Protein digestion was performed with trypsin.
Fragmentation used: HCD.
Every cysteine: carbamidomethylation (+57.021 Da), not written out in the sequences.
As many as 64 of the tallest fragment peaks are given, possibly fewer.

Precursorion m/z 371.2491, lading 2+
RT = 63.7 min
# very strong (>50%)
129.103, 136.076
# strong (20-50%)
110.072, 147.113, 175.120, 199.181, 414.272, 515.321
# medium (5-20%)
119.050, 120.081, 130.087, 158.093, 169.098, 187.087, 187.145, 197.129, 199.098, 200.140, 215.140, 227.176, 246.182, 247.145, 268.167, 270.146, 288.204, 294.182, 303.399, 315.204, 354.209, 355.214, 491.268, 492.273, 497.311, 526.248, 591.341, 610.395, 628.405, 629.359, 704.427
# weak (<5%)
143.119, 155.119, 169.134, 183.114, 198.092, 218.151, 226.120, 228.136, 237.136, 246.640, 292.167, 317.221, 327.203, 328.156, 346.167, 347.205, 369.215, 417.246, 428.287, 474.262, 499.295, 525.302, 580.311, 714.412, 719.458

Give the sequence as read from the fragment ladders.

The 2+ precursor ion, m/z 371.2491, has neutral mass 740.484 Da.

In the y series, reading runs from the C-terminus and begins at water plus a proton (19.018):
y1 147.113: +128.095 = K
y2 246.182: +99.069 = V
y3 317.221: +71.039 = A
y4 414.272: +97.051 = P
y5 515.321: +101.049 = T
y6 628.405: +113.084 = L/I
Difference between MH+ and the last y ion: 113.09 = L/I

Assigned peptide ILTPAVK, theoretical mass 740.480 Da. The ladders do not distinguish L from I.

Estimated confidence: secure
Fragment assignments:
| m/z | ion |
|---|---|
| 129.103 | y1-H2O+ |
| 130.087 | y1-NH3+ |
| 147.113 | y1+ |
| 199.181 | a2+ |
| 227.176 | b2+ |
| 246.182 | y2+ |
| 268.167 | PAV internal |
| 270.146 | TPA internal |
| 317.221 | y3+ |
| 369.215 | TPAV internal |
| 414.272 | y4+ |
| 497.311 | y5-H2O+ |
| 515.321 | y5+ |
| 610.395 | y6-H2O+ |
| 628.405 | y6+ |